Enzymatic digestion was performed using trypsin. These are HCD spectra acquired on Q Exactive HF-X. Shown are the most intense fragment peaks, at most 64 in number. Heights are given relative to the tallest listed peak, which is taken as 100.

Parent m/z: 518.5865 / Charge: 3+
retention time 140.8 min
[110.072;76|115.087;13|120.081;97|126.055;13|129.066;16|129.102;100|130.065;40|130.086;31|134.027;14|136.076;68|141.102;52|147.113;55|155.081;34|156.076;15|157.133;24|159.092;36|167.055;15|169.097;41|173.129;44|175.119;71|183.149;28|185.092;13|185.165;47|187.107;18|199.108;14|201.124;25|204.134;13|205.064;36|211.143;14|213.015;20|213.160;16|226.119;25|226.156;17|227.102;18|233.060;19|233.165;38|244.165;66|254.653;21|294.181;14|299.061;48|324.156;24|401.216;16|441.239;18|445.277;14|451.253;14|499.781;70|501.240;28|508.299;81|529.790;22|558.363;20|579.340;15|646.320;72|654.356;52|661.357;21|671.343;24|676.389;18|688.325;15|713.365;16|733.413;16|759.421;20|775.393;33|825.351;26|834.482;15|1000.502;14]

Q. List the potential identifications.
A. C(cm)APPEPPAGPAPHVR 90%

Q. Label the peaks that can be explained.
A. 508.299: y4 | 110.072: imm. H | 175.119: y1 | 499.781: y10 2+ | 205.064: a2 | 226.119: internal-PAG | 324.156: internal-PPE | 661.357: y13 2+ | 254.653: y4 2+ | 233.060: b2 | 676.389: y6 | 441.239: y13 3+ | 733.413: y7 | 579.340: y5 | 451.253: y9 2+ | 134.027: a1